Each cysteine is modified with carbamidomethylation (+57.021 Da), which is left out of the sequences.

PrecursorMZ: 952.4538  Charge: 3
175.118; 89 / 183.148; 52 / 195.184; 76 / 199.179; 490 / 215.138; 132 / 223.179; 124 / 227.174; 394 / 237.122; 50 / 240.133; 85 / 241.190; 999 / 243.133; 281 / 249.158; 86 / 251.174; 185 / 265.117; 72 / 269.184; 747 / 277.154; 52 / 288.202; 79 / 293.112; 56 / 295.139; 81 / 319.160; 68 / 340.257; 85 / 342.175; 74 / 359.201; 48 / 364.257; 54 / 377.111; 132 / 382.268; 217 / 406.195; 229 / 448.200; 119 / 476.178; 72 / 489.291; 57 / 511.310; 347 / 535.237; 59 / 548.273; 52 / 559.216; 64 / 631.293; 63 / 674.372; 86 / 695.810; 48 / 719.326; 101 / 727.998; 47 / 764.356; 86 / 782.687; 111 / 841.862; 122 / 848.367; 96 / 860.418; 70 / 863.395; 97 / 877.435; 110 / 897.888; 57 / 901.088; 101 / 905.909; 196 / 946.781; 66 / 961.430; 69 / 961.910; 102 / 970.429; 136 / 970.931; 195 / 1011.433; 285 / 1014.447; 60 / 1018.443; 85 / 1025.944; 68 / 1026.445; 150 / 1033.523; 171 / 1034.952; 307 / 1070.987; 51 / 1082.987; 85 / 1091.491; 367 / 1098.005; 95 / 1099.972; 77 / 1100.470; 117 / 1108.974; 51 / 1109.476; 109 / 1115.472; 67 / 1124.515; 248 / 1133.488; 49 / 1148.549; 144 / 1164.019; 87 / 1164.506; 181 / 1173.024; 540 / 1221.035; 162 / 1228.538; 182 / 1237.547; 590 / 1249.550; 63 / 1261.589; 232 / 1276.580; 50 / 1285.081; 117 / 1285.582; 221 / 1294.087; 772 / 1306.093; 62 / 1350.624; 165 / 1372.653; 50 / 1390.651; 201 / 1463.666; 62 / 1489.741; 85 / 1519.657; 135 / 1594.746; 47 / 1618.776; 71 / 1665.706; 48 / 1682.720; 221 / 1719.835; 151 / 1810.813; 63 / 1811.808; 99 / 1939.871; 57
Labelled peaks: 319.160 (y3 +GDK), 448.200 (y4 +E), 719.326 (y6 +RD), 848.367 (y7 +E), 1011.433 (y8 +Y), 1124.515 (y9 +L), 631.293 (y10++ +H), 695.810 (y11++ +E), 1519.657 (y12 +E), 1682.720 (y13 +Y), 841.862 (y13++), 1810.813 (y14 +K), 905.909 (y14++), 1939.871 (y15 +E), 970.429 (y15++), 1034.952 (y16++ +E), 1091.491 (y17++ +L), 1173.024 (y18++ +Y), 1237.547 (y19++ +E), 1294.087 (y20++ +L), 1350.624 (y21++ +L), 269.184 (b2 +[Acetyl]-LL), 382.268 (b3 +L), 511.310 (b4 +E), 674.372 (b5 +Y), 1665.706 (y13-NH3), 961.430 (y15-H2O++), 961.910 (y15-NH3++), 1025.944 (y16-H2O++), 1026.445 (y16-NH3++), 1082.987 (y17-NH3++), 1164.019 (y18-H2O++), 1164.506 (y18-NH3++), 1228.538 (y19-H2O++), 1285.081 (y20-H2O++), 1285.582 (y20-NH3++), 251.174 (b2-H2O), 364.257 (b3-H2O), 241.190 (a2), 946.781 (precursor-NH3+++), 199.179 (internal LL-CO), 215.138 (internal LE-CO), 227.174 (internal LL), 243.133 (internal LE), 249.158 (internal YL-CO), 265.117 (internal EY-CO), 277.154 (internal YL), 293.112 (internal EY), 406.195 (internal LEY), 535.237 (internal EYLE), 559.216 (internal YEEH), 970.931 (y15++ isotope), 1811.808 (y14 isotope)
Rank 1: [Acetyl]-LLLEYLEEKYEEHLYERDEGDK
How sure: 0.65

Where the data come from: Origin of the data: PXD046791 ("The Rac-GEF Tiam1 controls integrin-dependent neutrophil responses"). Sample organism: Mus musculus. The study asks how the Rac-GEF Tiam1 controls neutrophil adhesion, migration and effector responses. Proteins binding nucleotide-free GST-Rac1-G15A were pulled down from fMLP-stimulated wild type and Tiam1 knockout mouse neutrophils and identified by mass spectrometry. Recorded for this sample: material: neutrophils; treatment: fMLP; bait GST-Rac1-G15A; extract: GST-Rac1-G15A pull-down, high-pH reversed-phase fractions. The peptides result from digestion with trypsin. Fragmentation: HCD; instrument: Orbitrap Fusion Lumos.